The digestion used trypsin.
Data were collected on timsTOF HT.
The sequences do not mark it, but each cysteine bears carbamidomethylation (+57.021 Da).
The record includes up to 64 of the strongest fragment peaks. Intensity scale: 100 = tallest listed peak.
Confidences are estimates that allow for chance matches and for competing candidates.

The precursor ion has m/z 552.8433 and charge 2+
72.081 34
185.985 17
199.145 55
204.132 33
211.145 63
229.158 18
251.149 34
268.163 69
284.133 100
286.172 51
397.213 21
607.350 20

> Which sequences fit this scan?
VVSVLPILHQ, 0.99

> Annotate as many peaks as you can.
284.13 [y2]; 397.21 [y3]; 607.35 [y5]; 199.15 [b2]; 286.17 [b3]; 268.16 [b3-18]; 251.15 [internal LH]; 72.08 [immonium V]

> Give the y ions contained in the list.
y2, y3 and y5.

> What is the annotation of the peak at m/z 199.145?
The ion observed at m/z 199.145 is b2. It represents the first 2 residues (VV), charge 1+.

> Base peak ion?
For m/z 284.133, the assignment is y2: the last 2 residues (HQ), charge 1+.